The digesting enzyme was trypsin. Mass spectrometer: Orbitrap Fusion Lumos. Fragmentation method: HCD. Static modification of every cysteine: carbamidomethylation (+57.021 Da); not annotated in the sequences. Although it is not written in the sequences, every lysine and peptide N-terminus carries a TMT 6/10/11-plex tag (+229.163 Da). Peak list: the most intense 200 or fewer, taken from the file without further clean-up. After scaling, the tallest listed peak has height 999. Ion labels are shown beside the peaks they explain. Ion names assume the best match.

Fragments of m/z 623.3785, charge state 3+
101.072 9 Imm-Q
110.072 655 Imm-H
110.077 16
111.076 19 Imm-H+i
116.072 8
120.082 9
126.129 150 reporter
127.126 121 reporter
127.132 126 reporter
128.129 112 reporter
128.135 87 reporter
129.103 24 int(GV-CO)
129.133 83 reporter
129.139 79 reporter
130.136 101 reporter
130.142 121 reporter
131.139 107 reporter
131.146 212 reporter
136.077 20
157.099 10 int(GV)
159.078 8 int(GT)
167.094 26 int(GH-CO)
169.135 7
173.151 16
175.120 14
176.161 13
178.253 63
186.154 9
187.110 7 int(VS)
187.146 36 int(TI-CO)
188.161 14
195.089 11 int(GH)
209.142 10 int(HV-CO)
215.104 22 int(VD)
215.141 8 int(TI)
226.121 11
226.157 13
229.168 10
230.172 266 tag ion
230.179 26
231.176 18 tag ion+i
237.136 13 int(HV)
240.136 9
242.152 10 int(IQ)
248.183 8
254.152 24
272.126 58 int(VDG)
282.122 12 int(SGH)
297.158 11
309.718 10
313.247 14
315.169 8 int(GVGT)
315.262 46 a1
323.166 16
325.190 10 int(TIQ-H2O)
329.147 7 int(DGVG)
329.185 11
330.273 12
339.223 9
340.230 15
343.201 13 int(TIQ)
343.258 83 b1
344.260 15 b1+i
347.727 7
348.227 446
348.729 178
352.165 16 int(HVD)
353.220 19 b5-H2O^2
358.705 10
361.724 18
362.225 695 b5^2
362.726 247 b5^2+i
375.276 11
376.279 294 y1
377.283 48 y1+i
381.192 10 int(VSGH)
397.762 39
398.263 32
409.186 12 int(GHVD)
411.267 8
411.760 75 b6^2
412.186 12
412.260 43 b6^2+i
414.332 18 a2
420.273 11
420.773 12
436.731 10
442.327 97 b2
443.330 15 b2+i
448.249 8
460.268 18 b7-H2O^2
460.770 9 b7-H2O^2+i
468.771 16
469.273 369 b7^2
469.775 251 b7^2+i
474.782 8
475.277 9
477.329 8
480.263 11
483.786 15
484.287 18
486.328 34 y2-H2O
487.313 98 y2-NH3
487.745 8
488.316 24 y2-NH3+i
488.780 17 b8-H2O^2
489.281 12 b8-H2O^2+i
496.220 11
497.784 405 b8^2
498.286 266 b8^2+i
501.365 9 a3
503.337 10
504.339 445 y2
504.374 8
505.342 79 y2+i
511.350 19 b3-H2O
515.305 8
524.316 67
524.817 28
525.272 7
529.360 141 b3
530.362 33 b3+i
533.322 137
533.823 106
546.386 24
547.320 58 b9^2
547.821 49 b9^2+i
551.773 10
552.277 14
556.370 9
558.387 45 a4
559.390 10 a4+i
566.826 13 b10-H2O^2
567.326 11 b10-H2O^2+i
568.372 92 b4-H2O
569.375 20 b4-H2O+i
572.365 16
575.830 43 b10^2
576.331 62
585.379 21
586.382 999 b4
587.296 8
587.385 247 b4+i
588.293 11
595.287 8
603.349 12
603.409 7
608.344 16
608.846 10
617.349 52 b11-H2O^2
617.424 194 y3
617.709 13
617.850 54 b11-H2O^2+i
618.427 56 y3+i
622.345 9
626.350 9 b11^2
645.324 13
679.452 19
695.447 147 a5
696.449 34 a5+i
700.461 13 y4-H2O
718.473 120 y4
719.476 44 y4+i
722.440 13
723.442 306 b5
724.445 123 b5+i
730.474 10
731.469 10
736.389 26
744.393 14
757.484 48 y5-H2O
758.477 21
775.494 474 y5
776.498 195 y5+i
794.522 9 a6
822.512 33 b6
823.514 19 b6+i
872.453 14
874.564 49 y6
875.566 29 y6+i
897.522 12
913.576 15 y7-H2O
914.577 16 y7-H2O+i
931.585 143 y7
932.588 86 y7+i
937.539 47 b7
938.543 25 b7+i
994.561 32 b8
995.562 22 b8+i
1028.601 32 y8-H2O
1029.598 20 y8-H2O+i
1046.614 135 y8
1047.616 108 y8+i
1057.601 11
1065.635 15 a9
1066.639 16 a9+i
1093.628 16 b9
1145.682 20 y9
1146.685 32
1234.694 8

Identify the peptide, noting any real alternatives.
LVSGHVDGVGTIQK (near certain, 99%)

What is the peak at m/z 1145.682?
m/z 1145.682 is y9: the last 9 residues (VDGVGTIQK), charge 1+.

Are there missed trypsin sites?
No missed cleavages.

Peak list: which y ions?
y1, y2, y3, y4, y5, y6, y7, y8 and y9.